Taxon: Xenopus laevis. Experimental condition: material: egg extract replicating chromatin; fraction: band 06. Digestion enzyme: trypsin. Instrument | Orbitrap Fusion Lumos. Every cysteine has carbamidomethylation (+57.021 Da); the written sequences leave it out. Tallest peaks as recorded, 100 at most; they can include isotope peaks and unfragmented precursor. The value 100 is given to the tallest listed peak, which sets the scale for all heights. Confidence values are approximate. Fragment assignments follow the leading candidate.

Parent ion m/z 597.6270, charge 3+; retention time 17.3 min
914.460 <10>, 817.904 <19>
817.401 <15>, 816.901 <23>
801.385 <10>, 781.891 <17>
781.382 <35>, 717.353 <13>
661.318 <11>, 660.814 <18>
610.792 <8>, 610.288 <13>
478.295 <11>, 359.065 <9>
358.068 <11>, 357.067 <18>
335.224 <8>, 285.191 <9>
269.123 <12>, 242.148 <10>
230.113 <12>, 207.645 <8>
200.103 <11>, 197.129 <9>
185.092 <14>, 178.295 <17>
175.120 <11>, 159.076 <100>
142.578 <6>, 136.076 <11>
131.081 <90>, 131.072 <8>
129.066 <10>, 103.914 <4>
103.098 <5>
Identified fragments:
175.120	y1
610.288	y9++
660.814	y10++
717.353	y11++
781.382	y13++
816.901	y14++
159.076	b2
230.113	b3
269.123	b4-H2O
131.081	a2
129.066	int. AG
200.103	int. AAG
242.148	int. GAI
610.792	y9++ isotope
661.318	y10++ isotope
817.401	y14++ isotope
817.904	y14++ 2nd isotope
Peptide candidates:
* SAAGAITPQEEEEFRR, probability 90%
Formula: C75H119N23O28
Error: -0.2 ppm
Explained intensity: 69%
Backbone bonds with an ion: 6 of 15
From protein: DNA replication licensing factor mcm5-A (mcm5-a, P55862)
Residues: 310-325